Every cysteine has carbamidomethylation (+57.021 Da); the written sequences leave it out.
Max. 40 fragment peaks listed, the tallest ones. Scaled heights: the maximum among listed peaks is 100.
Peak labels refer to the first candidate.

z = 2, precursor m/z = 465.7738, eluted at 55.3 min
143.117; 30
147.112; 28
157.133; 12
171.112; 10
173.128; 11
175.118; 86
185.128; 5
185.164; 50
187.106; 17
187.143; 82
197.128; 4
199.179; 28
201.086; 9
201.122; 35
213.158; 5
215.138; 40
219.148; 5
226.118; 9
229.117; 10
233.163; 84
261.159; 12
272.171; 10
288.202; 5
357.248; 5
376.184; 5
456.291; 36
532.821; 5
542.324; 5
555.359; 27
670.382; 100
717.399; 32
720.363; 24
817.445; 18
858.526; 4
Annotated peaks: {"y_1 +R": 175.118, "y_2 +P": 272.171, "y_4 +AL": 456.291, "y_5 +V": 555.359, "y_6 +D": 670.382, "y_7 +F": 817.445, "b_2 +LF": 261.159, "b_3 +D": 376.184, "a_2": 233.163, "VA-CO internal": 143.117, "AL-CO internal": 157.133, "VA internal": 171.112, "AL internal": 185.128}
ID: LFDVALPR (0.85)
Mods: none
Error: -0.4 ppm
Matched intensity: 51%
Measured neutral mass: 929.533 Da

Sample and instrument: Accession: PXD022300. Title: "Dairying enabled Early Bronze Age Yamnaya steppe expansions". Experimental condition: organism: Homo sapiens; material: dental calculus (ancient). Enzymatic digestion was performed using trypsin. Run on Q Exactive HF.